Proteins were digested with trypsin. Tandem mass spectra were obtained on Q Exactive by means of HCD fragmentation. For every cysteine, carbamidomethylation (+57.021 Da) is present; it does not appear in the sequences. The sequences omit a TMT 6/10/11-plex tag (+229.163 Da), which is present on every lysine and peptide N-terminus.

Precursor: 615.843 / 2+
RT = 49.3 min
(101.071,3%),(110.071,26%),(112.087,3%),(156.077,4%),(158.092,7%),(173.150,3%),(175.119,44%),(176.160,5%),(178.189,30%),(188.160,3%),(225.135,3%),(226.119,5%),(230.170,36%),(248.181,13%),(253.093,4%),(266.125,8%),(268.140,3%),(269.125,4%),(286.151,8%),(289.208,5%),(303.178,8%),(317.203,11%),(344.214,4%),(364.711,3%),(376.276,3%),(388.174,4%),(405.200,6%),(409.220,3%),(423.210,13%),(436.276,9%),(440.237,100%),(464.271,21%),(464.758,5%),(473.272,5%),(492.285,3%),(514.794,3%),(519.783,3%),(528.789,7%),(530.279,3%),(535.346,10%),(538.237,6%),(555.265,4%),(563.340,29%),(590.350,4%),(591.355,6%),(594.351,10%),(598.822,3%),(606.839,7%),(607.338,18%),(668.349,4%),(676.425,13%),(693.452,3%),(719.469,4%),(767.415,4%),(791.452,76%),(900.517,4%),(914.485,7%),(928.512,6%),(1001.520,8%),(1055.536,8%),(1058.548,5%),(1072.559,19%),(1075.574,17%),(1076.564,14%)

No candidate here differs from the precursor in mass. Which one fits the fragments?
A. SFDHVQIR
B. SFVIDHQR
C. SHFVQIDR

The peptide is SFVIDHQR (B). A count of matched b and y ions gives 6 for A, 15 for B and 4 for C.

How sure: very strong, 99%
Explained peaks: 101.071 imm. Q, 110.071 imm. H, 112.087 imm. R-NH3, 158.092 y1-NH3+, 175.119 y1+, 230.170 intact tag, 253.093 internal DH, 266.125 internal HQ, 286.151 y2-NH3+, 289.208 a1+, 303.178 y2+, 317.203 b1+, 423.210 y3-NH3+, 436.276 a2+, 440.237 y3+, 464.271 b2+, 464.758 b6++, 519.783 b7-H2O++, 528.789 b7++, 535.346 a3+, 538.237 y4-NH3+, 555.265 y4+, 563.340 b3+, 606.839 precursor-H2O++, 668.349 y5+, 676.425 b4+, 767.415 y6+, 791.452 b5+, 900.517 a6+, 914.485 y7+, 928.512 b6+